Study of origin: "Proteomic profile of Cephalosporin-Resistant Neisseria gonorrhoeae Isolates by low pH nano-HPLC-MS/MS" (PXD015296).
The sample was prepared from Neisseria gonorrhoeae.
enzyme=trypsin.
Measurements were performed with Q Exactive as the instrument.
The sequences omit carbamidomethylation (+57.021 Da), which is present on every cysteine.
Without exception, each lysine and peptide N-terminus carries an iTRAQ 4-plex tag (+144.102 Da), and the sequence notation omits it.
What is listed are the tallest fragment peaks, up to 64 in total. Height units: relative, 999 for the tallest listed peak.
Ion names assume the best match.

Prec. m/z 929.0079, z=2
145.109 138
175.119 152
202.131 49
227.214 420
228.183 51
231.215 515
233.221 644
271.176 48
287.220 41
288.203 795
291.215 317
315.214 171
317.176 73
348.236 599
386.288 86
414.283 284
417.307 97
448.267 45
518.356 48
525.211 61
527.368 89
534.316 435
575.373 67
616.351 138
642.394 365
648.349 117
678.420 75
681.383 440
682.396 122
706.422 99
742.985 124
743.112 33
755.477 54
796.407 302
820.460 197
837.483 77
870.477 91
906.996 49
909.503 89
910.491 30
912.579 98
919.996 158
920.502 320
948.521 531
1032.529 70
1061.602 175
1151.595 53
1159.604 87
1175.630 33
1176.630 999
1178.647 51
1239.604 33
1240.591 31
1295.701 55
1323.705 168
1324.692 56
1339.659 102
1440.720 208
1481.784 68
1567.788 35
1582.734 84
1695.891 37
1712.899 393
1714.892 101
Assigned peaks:
y1 +K: 291.215
y2 +G: 348.236
y3 +W: 534.316
y4 +F: 681.383
y5 +D: 796.407
y6 +I: 909.503
y8 +NQ: 1151.595
y10 +GM: 1339.659
y11 +T: 1440.720
b1 +K: 417.307
b2 +T: 518.356
b3 +G: 575.373
b4 +M: 706.422
b5 +N: 820.460
b6 +Q: 948.521
b7 +I: 1061.602
b8 +D: 1176.630
b9 +F: 1323.705
b8-NH3: 1159.604
a4: 678.420
a9: 1295.701
precursor-H2O++: 919.996
precursor-NH3++: 920.502
intact tag: 145.109
Candidate sequences: {"KTGMNQIDFWGK": "confident, 99%"}
Chemical formula: C76[13C]9H133N20[15N]3O21S | Monoisotopic mass: 1855.9980 Da | Intensity explained: 50% | Backbone bonds with an ion: 11 of 11 | Precursor neutral mass: 1856.001 Da | Order taken from the database: none